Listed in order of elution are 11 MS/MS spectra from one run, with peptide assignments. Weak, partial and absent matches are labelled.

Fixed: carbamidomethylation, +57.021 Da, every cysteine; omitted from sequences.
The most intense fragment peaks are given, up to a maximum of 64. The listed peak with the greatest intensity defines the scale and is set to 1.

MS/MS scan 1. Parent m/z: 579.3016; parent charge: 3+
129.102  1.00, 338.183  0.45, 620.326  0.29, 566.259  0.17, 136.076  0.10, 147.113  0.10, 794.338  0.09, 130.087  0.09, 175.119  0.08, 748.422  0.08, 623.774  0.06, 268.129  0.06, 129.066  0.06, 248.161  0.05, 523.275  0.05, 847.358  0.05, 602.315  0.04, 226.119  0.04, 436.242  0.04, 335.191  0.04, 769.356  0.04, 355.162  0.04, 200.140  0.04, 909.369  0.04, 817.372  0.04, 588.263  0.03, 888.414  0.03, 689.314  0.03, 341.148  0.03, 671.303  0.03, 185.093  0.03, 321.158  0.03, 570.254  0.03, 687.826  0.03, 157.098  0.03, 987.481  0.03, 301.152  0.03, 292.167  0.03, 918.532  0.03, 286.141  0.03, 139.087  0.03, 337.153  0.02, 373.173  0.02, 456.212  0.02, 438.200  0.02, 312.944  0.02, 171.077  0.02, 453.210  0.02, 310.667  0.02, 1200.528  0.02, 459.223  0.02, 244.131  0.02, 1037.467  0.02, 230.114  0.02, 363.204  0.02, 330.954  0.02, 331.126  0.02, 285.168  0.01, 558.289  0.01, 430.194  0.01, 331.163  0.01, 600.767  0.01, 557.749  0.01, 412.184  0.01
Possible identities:
1. AGSDKETQAVKPSTSTK picked at isotope +1: almost certain
Chemical formula: C71H123N21O29 | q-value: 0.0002 | Protein: LysM domain/M23/M37 peptidase domain protein (TDE_1297, Q73N59)
Marked peaks:
147.113 y1 +K
248.161 y2 +T
335.191 y3 +S
436.242 y4 +T
523.275 y5 +S
620.326 y6 +P
310.667 y6 2+
748.422 y7 +K
918.532 y9 +AV
129.066 b2 +AG
331.126 b4 +SD
459.223 b5 +K
230.114 b5 2+
588.263 b6 +E
689.314 b7 +T
817.372 b8 +Q
888.414 b9 +A
987.481 b10 +V
558.289 b11 2+ +K
129.102 y1-H2O
130.087 y1-NH3
602.315 y6-H2O
570.254 b6-H2O
671.303 b7-H2O
268.129 int(PST-H2O)
286.141 int(PST)
301.152 int(TQA)
331.163 int(SDK)
355.162 int(DKE-H2O)
373.173 int(DKE)
430.194 int(ETQA)

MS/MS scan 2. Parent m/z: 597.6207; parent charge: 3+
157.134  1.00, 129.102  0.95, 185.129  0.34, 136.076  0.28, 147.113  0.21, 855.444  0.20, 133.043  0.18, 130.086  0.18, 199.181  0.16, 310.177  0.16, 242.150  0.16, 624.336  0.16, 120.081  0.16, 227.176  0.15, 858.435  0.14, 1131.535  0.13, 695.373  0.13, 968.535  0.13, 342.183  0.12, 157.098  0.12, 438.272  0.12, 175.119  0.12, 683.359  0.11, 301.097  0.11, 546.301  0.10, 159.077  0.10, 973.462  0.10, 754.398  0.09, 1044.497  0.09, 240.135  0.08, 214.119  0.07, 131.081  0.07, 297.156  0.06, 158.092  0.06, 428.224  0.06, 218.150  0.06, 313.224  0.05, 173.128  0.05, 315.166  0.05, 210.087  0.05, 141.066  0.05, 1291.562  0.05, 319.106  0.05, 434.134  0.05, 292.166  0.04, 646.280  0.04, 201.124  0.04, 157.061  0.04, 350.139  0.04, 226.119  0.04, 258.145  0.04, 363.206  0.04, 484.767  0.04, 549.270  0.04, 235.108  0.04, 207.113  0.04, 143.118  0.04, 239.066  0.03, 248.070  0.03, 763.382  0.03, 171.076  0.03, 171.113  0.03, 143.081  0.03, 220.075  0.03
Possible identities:
1. AIGVGTCSADYAGEKYK picked at isotope +1: almost certain
Chemical formula: C77H120N20O27S | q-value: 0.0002 | Protein: Zinc carboxypeptidase family protein (TDE_0399, Q73QP4)
Marked peaks:
147.113 y1 +K
310.177 y2 +Y
438.272 y3 +K
624.336 y5 +GE
695.373 y6 +A
858.435 y7 +Y
973.462 y8 +D
1044.497 y9 +A
1131.535 y10 +S
1291.562 y11 +C
646.280 y11 2+
185.129 b2 +AI
242.150 b3 +G
129.102 y1-H2O
130.086 y1-NH3
292.166 y2-H2O
157.134 a2
131.081 int(GT-CO)
141.066 int(GT-H2O)
143.118 int(IG-CO)
157.098 int(GV)
159.077 int(GT)
171.113 int(IG)
207.113 int(YA-CO)
214.119 int(GVG)
220.075 int(CS-CO)
235.108 int(YA)
240.135 int(EK-H2O)
248.070 int(CS)
258.145 int(EK)
297.156 int(GEK-H2O)
301.097 int(GTC-H2O)
315.166 int(GEK)
319.106 int(GTC)
434.134 int(CSAD)
133.043 immonium C(cam)
136.076 immonium Y

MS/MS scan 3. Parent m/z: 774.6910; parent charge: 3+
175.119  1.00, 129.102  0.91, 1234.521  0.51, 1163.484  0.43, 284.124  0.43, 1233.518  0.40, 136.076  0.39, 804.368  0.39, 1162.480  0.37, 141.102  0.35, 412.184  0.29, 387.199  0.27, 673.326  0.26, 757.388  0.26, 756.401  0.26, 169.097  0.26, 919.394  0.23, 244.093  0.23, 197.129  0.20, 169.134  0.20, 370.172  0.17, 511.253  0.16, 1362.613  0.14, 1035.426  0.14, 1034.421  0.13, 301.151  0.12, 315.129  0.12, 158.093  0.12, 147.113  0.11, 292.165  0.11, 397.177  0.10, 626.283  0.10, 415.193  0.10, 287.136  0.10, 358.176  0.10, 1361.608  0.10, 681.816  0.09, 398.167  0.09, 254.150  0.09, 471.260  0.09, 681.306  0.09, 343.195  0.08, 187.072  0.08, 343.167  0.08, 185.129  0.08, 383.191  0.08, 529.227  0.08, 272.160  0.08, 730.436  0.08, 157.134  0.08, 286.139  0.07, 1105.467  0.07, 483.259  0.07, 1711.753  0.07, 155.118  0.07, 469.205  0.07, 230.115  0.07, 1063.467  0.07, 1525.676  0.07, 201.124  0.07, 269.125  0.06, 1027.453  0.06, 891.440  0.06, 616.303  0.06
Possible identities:
1. VPADQVDAYKAGADDMGTQPDR picked at isotope +2: almost certain
Chemical formula: C96H150N28O37S | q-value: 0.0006 | Protein: Surface antigen, putative (TDE_2735, Q73J41)
Marked peaks:
175.119 y1 +R
387.199 y3 +PD
616.303 y5 +TQ
673.326 y6 +G
804.368 y7 +M
919.394 y8 +D
1034.421 y9 +D
1105.467 y10 +A
1162.480 y11 +G
1233.518 y12 +A
1361.608 y13 +K
681.306 y13 2+
197.129 b2 +VP
383.191 b4 +AD
511.253 b5 +Q
158.093 y1-NH3
370.172 y3-NH3
169.134 a2
483.259 a5
141.102 int(PA-CO)
169.097 int(PA)
187.072 int(AD)
230.115 int(TQ)
244.093 int(DQ)
269.125 int(GTQ-H2O)
284.124 int(PAD)
286.139 int(VDA)
287.136 int(GTQ)
292.165 int(YK)
315.129 int(ADQ)
412.184 int(PADQ)
136.076 immonium Y
1035.426 y9 isotope
1163.484 y11 isotope
1234.521 y12 isotope
1362.613 y13 isotope

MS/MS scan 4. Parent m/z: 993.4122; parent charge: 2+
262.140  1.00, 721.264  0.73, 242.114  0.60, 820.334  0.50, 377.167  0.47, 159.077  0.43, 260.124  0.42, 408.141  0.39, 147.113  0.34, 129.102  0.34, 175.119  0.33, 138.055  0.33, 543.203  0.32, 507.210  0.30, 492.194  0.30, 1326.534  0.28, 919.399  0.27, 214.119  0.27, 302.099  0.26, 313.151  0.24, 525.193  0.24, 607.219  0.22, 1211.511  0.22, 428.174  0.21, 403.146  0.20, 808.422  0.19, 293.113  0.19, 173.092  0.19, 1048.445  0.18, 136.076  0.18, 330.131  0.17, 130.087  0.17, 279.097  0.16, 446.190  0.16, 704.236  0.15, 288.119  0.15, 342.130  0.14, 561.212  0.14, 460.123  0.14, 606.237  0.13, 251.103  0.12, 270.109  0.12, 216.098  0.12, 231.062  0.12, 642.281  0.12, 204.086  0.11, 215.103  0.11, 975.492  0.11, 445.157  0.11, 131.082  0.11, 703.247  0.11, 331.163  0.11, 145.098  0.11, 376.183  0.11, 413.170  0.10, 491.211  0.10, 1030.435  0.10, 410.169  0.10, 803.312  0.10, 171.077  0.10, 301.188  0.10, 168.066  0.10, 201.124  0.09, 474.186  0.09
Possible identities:
1. TGTADDVDYEVVNDDN(+0.98)DK: highly likely
Chemical formula: C80H120N20O39 | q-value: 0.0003 | Protein: Chaperone protein DnaK (dnaK, Q73Q16)
Marked peaks:
147.113 y1 +K
262.140 y2 +D
377.167 y3 +N(+0.98)
492.194 y4 +D
607.219 y5 +D
721.264 y6 +N
820.334 y7 +V
919.399 y8 +V
1048.445 y9 +E
1211.511 y10 +Y
1326.534 y11 +D
159.077 b2 +TG
260.124 b3 +T
331.163 b4 +A
446.190 b5 +D
561.212 b6 +D
129.102 y1-H2O
130.087 y1-NH3
474.186 y4-H2O
703.247 y6-H2O
704.236 y6-NH3
803.312 y7-NH3
1030.435 y9-H2O
242.114 b3-H2O
313.151 b4-H2O
428.174 b5-H2O
543.203 b6-H2O
131.082 a2
145.098 int(TA-CO)
173.092 int(TA)
214.119 int(VN)
215.103 int(DV)
231.062 int(DD)
251.103 int(DY-CO)
270.109 int(TAD-H2O)
279.097 int(DY)
288.119 int(TAD)
293.113 int(YE)
302.099 int(ADD)
330.131 int(DDV)
403.146 int(TADD)
408.141 int(DYE)
445.157 int(DDVD)
507.210 int(VDYE)
136.076 immonium Y

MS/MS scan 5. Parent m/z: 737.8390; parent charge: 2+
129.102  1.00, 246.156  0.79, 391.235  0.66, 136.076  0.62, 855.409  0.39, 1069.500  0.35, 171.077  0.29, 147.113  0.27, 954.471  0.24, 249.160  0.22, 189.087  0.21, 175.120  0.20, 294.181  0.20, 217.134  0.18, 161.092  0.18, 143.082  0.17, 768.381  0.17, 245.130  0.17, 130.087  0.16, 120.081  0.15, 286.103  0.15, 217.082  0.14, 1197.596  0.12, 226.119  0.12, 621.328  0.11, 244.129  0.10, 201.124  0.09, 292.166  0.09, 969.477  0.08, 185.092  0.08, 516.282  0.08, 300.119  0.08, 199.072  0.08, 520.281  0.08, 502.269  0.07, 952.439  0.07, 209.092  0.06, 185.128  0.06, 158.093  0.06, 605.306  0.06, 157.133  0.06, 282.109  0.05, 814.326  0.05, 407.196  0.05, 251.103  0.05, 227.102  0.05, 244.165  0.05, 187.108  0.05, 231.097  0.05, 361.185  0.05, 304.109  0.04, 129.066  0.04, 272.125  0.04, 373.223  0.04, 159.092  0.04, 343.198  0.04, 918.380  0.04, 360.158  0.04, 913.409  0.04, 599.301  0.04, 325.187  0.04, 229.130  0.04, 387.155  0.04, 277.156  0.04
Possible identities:
1. STDTTNSFSE(+14.02)PFK: more likely than not
Marked peaks:
147.113 y1 +K
294.181 y2 +F
391.235 y3 +P
621.328 y5 +SE(+14.02)
768.381 y6 +F
855.409 y7 +S
969.477 y8 +N
189.087 b2 +ST
304.109 b3 +D
129.102 y1-H2O
130.087 y1-NH3
277.156 y2-NH3
373.223 y3-H2O
516.282 y4-H2O
952.439 y8-NH3
171.077 b2-H2O
286.103 b3-H2O
387.155 b4-H2O
161.092 a2
120.081 immonium F

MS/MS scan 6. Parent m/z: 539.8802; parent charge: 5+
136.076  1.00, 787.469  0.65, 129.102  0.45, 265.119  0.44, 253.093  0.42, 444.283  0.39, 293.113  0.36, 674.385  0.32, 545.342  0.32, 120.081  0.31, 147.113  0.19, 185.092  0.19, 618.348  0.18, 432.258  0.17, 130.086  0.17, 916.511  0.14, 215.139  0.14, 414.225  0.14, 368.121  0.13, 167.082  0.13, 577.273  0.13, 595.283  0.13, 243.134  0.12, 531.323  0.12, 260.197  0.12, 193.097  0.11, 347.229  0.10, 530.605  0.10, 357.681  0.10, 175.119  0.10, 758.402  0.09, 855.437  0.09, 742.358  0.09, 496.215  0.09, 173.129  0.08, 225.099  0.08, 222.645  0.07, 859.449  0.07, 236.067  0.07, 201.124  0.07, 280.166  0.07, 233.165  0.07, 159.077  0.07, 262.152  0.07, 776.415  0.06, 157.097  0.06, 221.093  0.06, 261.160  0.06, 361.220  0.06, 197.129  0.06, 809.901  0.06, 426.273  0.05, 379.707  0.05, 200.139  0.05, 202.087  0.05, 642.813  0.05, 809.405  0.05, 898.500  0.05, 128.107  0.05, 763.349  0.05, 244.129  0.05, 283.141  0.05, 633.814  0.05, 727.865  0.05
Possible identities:
1. DHDKVFLGDKEIGYVTTGTSSPSLK picked at isotope +1: almost certain
Chemical formula: C119H188N30O41 | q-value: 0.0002 | Protein: aminomethyltransferase (gcvT, Q73M82)
Marked peaks:
147.113 y1 +K
260.197 y2 +L
347.229 y3 +S
444.283 y4 +P
222.645 y4 2+
618.348 y6 +SS
776.415 y8 +GT
253.093 b2 +DH
368.121 b3 +D
496.215 b4 +K
595.283 b5 +V
742.358 b6 +F
855.437 b7 +L
642.813 b11 2+
727.865 b13 2+ +IG
809.405 b14 2+ +Y
129.102 y1-H2O
130.086 y1-NH3
426.273 y4-H2O
758.402 y8-H2O
379.707 y8-H2O 2+
859.449 y9-H2O
577.273 b5-H2O
633.814 b11-H2O 2+
225.099 a2
157.097 int(SP-CO)
159.077 int(TG)
167.082 int(SP-H2O)
173.129 int(VT-CO)
185.092 int(SP)
193.097 int(GY-CO)
201.124 int(VT)
215.139 int(EI-CO)
221.093 int(GY)
233.165 int(FL-CO)
243.134 int(EI)
244.129 int(DK)
261.160 int(FL)
120.081 immonium F
136.076 immonium Y
809.901 b14 2+ isotope

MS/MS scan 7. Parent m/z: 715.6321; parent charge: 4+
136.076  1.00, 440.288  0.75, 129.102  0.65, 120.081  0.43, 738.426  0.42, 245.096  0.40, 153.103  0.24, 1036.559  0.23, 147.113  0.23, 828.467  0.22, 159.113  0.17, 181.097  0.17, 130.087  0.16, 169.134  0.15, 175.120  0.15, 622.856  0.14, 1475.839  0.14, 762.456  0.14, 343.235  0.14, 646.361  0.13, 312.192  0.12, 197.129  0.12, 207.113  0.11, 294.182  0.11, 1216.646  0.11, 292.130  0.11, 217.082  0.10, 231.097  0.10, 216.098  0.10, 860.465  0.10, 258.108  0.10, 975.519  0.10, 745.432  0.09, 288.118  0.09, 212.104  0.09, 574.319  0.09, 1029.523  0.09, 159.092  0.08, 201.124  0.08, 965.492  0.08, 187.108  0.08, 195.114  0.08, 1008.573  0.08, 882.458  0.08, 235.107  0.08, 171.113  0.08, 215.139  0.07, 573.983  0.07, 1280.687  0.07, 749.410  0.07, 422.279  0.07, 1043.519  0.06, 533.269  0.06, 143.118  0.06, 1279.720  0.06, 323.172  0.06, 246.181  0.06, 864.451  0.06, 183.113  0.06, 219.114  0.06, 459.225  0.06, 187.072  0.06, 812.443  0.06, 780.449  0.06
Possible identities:
1. IKGEAFVTEYPM(+15.99)PVFDRVPPQPPVK picked at isotope +2: highly likely
Chemical formula: C134H205N31O36S | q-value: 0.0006 | Protein: Glycine reductase complex selenoprotein GrdB2 (grdB-2, Q73KU8)
Marked peaks:
147.113 y1 +K
246.181 y2 +V
343.235 y3 +P
440.288 y4 +P
762.456 y7 +PPQ
1279.720 y11
1475.839 y13 +PV
738.426 y13 2+
860.465 y15 2+ +PM(+15.99)
573.983 y15 3+
646.361 b6
745.432 b7 +V
975.519 b9 +TE
129.102 y1-H2O
130.087 y1-NH3
422.279 y4-H2O
828.467 b8-H2O
169.134 int(PV-CO)
183.113 int(VT-H2O)
187.072 int(GE)
195.114 int(PP)
197.129 int(PV)
201.124 int(VT)
219.114 int(AF)
231.097 int(TE)
245.096 int(PM(+15.99))
258.108 int(GEA)
294.182 int(VPP)
323.172 int(PPQ)
459.225 int(PVFD)
120.081 immonium F
136.076 immonium Y
574.319 y15 3+ isotope

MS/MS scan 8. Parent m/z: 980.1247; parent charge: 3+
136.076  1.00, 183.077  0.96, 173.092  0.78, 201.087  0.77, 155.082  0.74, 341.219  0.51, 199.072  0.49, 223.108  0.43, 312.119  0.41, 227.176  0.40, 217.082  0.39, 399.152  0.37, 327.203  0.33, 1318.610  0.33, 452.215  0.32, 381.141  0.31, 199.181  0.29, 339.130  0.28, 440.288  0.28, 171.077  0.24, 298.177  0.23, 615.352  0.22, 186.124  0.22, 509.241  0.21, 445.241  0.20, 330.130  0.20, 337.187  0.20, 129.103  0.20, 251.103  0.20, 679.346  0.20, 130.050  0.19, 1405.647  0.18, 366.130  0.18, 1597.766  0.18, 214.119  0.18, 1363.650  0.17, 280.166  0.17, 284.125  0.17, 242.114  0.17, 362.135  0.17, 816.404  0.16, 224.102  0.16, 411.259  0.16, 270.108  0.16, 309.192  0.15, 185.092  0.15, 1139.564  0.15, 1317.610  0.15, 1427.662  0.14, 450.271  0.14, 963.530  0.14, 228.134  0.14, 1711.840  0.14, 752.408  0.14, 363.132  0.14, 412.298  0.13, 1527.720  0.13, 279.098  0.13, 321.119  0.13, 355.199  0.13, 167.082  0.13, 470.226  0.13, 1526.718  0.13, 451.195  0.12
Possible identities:
1. EAESYDGPSIIIAYSHCINHGINM(+15.99)TK picked at isotope +2: about even
Marked peaks:
509.241 y4
679.346 y6 +GI
816.404 y7 +H
1427.662 y12
201.087 b2 +EA
330.130 b3 +E
129.103 y1-H2O
445.241 y4-CH4SO
615.352 y6-CH4SO
752.408 y7-CH4SO
1139.564 y10-CH4SO
1363.650 y12-CH4SO
1526.718 y13-CH4SO
1597.766 y14-CH4SO
183.077 b2-H2O
312.119 b3-H2O
399.152 b4-H2O
173.092 a2
224.102 int(GPS-H2O)
242.114 int(GPS)
270.108 int(DGP)
280.166 int(PSI-H2O)
298.177 int(PSI)
355.199 int(GPSI)
363.132 int(NM(+15.99)T)
366.130 int(SYD)
411.259 int(PSII)
136.076 immonium Y
1527.720 y13-CH4SO isotope

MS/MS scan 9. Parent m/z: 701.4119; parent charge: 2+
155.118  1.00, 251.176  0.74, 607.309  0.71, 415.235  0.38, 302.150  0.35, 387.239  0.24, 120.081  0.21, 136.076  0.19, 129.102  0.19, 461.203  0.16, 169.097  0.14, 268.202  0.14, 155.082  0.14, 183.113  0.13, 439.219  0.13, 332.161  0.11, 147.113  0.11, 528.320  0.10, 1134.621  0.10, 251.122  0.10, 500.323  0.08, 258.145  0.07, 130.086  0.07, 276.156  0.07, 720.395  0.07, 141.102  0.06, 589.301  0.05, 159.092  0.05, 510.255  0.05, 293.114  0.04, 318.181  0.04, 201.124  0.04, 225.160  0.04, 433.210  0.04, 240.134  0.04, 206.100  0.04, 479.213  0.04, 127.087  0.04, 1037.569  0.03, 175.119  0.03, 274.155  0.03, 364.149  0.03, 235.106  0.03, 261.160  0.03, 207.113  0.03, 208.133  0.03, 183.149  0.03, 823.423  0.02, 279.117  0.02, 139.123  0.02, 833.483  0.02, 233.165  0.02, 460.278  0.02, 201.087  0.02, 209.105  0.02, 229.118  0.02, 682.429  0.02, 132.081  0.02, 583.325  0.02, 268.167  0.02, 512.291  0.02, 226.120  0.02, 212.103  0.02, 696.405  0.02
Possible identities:
1. (+26.02)-IKPGFLIPAYEK: highly likely
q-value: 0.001 | Protein: Flagellar filament outer layer protein (flaA, Q73M00)
Marked peaks:
147.113 y1 +K
276.156 y2 +E
439.219 y3 +Y
510.255 y4 +A
607.309 y5 +P
720.395 y6 +I
833.483 y7 +L
1037.569 y9 +GF
1134.621 y10 +P
268.202 b2 +(+26.02)-IK
682.429 b6
129.102 y1-H2O
130.086 y1-NH3
258.145 y2-H2O
589.301 y5-H2O
251.176 b2-NH3
127.087 int(PG-CO)
141.102 int(PA-CO)
155.082 int(PG)
169.097 int(PA)
207.113 int(AY-CO)
233.165 int(FL-CO)
235.106 int(AY)
261.160 int(FL)
293.114 int(YE)
302.150 int(PGF)
318.181 int(GFL)
332.161 int(PAY)
364.149 int(AYE)
415.235 int(PGFL)
461.203 int(PAYE)
528.320 int(PGFLI)
120.081 immonium F
136.076 immonium Y

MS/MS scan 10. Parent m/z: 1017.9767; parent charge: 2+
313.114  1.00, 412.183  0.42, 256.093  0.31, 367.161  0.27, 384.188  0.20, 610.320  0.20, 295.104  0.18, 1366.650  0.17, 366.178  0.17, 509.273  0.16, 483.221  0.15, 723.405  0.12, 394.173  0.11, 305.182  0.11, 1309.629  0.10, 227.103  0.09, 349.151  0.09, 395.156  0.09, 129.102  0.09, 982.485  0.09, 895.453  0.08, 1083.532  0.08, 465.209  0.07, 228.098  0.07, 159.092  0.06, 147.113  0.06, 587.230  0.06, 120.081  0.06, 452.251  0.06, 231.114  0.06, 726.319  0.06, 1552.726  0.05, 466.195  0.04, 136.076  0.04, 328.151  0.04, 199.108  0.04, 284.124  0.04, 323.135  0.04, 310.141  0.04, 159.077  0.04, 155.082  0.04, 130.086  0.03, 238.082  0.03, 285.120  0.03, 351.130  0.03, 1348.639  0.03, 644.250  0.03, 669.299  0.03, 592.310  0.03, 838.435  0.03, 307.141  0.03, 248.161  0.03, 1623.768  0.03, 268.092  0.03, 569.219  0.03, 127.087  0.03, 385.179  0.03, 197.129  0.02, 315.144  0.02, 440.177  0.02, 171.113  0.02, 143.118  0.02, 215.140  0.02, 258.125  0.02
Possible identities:
1. (+26.02)-DNGVAWGPETSGDITGFGTK: more likely than not
Marked peaks:
147.113 y1 +K
248.161 y2 +T
305.182 y3 +G
452.251 y4 +F
509.273 y5 +G
610.320 y6 +T
723.405 y7 +I
838.435 y8 +D
895.453 y9 +G
982.485 y10 +S
1083.532 y11 +T
1309.629 y13 +PE
1366.650 y14 +G
1552.726 y15 +W
1623.768 y16 +A
256.093 b2 +(+26.02)-DN
313.114 b3 +G
412.183 b4 +V
483.221 b5 +A
669.299 b6 +W
726.319 b7 +G
129.102 y1-H2O
130.086 y1-NH3
592.310 y6-H2O
1348.639 y14-H2O
238.082 b2-H2O
295.104 b3-H2O
394.173 b4-H2O
395.156 b4-NH3
465.209 b5-H2O
466.195 b5-NH3
228.098 a2
285.120 a3
384.188 a4
127.087 int(GP-CO)
143.118 int(VA-CO)
155.082 int(GP)
159.077 int(TG)
171.113 int(VA)
197.129 int(IT-H2O)
199.108 int(PE-CO)
215.140 int(IT)
227.103 int(PE)
258.125 int(AW)
284.124 int(GPE)
310.141 int(PET-H2O)
315.144 int(AWG)
328.151 int(PET)
587.230 int(PETSGD)
120.081 immonium F
159.092 immonium W

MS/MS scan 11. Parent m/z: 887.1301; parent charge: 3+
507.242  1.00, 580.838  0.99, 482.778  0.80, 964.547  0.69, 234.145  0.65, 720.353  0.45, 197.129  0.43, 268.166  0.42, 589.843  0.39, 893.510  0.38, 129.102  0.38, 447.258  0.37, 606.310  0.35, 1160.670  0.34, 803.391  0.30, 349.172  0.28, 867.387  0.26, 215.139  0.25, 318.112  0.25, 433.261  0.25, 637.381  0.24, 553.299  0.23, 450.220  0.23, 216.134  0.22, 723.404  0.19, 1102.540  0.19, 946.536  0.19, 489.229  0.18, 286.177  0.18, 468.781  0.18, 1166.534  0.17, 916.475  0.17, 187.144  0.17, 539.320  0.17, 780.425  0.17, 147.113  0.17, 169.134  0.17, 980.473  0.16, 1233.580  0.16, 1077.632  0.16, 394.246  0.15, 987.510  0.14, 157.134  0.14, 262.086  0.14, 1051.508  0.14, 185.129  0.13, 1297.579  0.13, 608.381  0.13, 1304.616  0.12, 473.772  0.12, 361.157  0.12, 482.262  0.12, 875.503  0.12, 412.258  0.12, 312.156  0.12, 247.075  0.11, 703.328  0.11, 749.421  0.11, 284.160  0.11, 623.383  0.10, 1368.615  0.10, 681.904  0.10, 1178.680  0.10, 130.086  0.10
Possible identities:
1. (+26.02)-LGSKPVDGLALTLAMDALM(+15.99)NVGTDSK: highly likely
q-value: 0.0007 | Protein: Major outer sheath protein (TDE_0405, F7IWF6)
Marked peaks:
147.113 y1 +K
234.145 y2 +S
349.172 y3 +D
450.220 y4 +T
507.242 y5 +G
606.310 y6 +V
720.353 y7 +N
867.387 y8 +M(+15.99)
980.473 y9 +L
1051.508 y10 +A
1166.534 y11 +D
1297.579 y12 +M
1368.615 y13 +A
197.129 b2 +(+26.02)-LG
284.160 b3 +S
412.258 b4 +K
608.381 b6 +PV
723.404 b7 +D
780.425 b8 +G
893.510 b9 +L
447.258 b9 2+
964.547 b10 +A
482.778 b10 2+
1077.632 b11 +L
539.320 b11 2+
1178.680 b12 +T
589.843 b12 2+
681.904 b14 2+ +LA
129.102 y1-H2O
130.086 y1-NH3
216.134 y2-H2O
489.229 y5-H2O
703.328 y7-NH3
803.391 y8-CH4SO
916.475 y9-CH4SO
987.510 y10-CH4SO
1102.540 y11-CH4SO
1233.580 y12-CH4SO
1304.616 y13-CH4SO
394.246 b4-H2O
875.503 b9-H2O
946.536 b10-H2O
473.772 b10-H2O 2+
1160.670 b12-H2O
580.838 b12-H2O 2+
637.381 b13-H2O 2+
169.134 a2
157.134 int(LA-CO)
185.129 int(LA)
187.144 int(LT-CO)
215.139 int(LT)
247.075 int(MD)
262.086 int(M(+15.99)N)
268.166 int(ALT-H2O)
286.177 int(ALT)
312.156 int(PVD)
318.112 int(AMD)
361.157 int(M(+15.99)NV)
482.262 int(PVDGL)
553.299 int(PVDGLA)

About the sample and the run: Sample from Treponema denticola ATCC 35405. Conditions of this sample: strain: ATCC 35405. Cleavage enzyme: trypsin. The instrument in this experiment was Q Exactive; ions were fragmented by HCD.